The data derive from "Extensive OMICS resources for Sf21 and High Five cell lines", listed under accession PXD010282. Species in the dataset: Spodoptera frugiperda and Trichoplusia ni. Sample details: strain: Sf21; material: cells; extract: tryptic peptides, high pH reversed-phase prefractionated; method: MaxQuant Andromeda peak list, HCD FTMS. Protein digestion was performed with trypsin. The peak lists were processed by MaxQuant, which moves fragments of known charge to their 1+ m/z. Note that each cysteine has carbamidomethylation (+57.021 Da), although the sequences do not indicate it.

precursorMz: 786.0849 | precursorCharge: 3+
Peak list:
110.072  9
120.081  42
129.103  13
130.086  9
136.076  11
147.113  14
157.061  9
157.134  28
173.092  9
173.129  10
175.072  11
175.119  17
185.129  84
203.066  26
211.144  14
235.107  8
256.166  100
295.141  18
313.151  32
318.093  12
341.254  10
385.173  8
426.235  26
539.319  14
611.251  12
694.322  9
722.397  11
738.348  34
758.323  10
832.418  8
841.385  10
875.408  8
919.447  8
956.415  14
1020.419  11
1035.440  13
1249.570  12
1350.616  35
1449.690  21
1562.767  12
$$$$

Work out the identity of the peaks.
147.11 -> y1+, 738.35 -> y6+, 875.41 -> y7+, 1035.44 -> y8+, 1249.57 -> y10+, 1350.62 -> y11+, 1449.69 -> y12+, 1562.77 -> y13+, 185.13 -> b2+, 256.17 -> b3+, 129.10 -> y1-H2O+, 130.09 -> y1-NH3+, 157.13 -> a2+, 211.14 -> LP internal, 235.11 -> YA internal, 295.14 -> PSQ-H2O internal, 313.15 -> PSQ internal, 426.24 -> LPSQ internal, 539.32 -> PSQLL internal, 110.07 -> immonium H, 136.08 -> immonium Y

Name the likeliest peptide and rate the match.
IAALPSQLLVTTICHPMEYAK, probability 99%

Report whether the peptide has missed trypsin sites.
The peptide contains none.

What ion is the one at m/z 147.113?
m/z 147.113 is labelled y1+, which refers to the last residue (K), charge 1+.